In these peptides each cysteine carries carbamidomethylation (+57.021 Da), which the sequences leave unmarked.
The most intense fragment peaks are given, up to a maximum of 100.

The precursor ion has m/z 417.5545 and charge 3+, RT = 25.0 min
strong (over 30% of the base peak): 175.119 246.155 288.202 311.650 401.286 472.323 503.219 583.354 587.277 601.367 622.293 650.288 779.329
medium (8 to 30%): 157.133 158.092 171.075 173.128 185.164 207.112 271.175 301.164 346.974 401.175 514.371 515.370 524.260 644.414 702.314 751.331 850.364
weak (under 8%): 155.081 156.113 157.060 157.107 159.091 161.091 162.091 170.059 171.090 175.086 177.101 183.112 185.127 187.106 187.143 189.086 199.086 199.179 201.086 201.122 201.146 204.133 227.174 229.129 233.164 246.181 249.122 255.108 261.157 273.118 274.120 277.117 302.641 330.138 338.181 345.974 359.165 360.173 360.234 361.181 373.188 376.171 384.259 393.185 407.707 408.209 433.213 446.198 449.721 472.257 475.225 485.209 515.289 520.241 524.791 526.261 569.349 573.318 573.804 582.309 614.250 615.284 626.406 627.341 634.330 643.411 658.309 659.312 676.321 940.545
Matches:
  SDRSGFEALLR, probability 0.99
Chemical formula: C53H87N17O18; Calculated monoisotopic mass: 1249.6415 Da; Bond coverage: 9 of 10; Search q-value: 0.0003; Residues whose order the peaks leave open: D2-R3
Assignments:
175.119: y1
288.202: y2
401.286: y3
201.146: y3 2+
472.323: y4
601.367: y5
582.309: y10 2+
359.165: b3
446.198: b4
503.219: b5
650.288: b6
779.329: b7
850.364: b8
157.107: y1-H2O
158.092: y1-NH3
271.175: y2-NH3
384.259: y3-NH3
583.354: y5-H2O
485.209: b5-H2O
475.225: a5
622.293: a6
751.331: a7
157.133: AL-CO internal
185.127: AL internal
199.179: LL-CO internal
201.086: EA internal
227.174: LL internal
249.122: FE-CO internal
277.117: FE internal

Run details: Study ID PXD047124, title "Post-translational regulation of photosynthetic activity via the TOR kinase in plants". The sample analysed here came from Nicotiana benthamiana. The study asks how TOR kinase regulates the chloroplast ppGpp synthase RSH3. Proteomic runs in Nicotiana benthamiana leaves test proximity labelling of proteins by TurboID-LST8 against a TurboID-YFP control (with or without co-expressed RSH3-GFP, 30 min or 2 h biotin). They also map phosphosites on immunoprecipitated RSH3 N-terminal region-GFP after TOR inhibition with AZD-8055 or a mock control. Experimental condition: material: leaf; treatment: vehicle (DMSO). Proteins were digested with trypsin. Fragmentation: HCD; instrument: Q Exactive.